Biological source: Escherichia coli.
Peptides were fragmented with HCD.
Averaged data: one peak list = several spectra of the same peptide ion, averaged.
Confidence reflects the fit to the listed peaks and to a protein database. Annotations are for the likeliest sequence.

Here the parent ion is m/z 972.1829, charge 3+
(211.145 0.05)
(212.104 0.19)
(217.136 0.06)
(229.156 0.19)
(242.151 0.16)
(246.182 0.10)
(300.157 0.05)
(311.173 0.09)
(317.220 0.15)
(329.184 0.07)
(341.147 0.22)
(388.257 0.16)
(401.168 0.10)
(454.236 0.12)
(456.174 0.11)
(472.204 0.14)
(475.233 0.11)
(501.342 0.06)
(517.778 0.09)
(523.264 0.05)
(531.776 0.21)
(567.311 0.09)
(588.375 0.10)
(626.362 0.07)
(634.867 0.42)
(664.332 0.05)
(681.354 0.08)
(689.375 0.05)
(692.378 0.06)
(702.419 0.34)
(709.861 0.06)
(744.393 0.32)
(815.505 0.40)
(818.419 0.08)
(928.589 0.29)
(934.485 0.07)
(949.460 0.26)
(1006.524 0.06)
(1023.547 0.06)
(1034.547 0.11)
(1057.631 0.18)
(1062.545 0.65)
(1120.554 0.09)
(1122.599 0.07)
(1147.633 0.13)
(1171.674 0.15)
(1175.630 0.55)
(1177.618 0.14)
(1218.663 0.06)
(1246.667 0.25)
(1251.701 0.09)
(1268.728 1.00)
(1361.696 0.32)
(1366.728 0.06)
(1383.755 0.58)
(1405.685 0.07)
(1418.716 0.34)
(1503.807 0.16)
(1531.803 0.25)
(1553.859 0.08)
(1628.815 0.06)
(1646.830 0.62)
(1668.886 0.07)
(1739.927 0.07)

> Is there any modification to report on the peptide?
Modifications to report: none.

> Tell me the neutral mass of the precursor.
The calculation (m/z − 1.00728) × 3 returns 2913.527 Da.

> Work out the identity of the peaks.
246.18 y_2 +VK; 317.22 y_3 +A; 388.26 y_4 +A; 501.34 y_5 +L; 588.38 y_6 +S; 702.42 y_7 +N; 815.51 y_8 +L; 928.59 y_9 +L; 1057.63 y_10 +E; 1171.67 y_11 +N; 1268.73 y_12 +P; 634.87 y_12++; 1383.76 y_13 +D; 692.38 y_13++; 1553.86 y_15 +GI; 1668.89 y_16 +D; 1739.93 y_17 +A; 934.49 y_25+++; 242.15 b_2 +LQ; 689.38 b_5 +QYR; 818.42 b_6 +E; 949.46 b_7 +M; 475.23 b_7++; 1062.55 b_8 +L; 531.78 b_8++; 1175.63 b_9 +I; 1246.67 b_10 +A; 1361.70 b_11 +D; 681.35 b_11++; 1418.72 b_12 +G; 709.86 b_12++; 1531.80 b_13 +I; 1646.83 b_14 +D; 229.16 y_2-NH3; 1251.70 y_12-NH3; 1366.73 y_13-NH3; 523.26 b_8-NH3++; 1628.82 b_14-H2O; 1034.55 a_8; 1147.63 a_9; 1218.66 a_10; 1503.81 a_13; 212.10 internal PN; 300.16 internal IAD; 341.15 internal PNE; 401.17 internal DGID; 454.24 internal PNEL; 456.17 internal DPNE; 567.31 internal PNELL

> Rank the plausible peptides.
LQQYREMLIADGIDPNELLNSLAAVK (99%)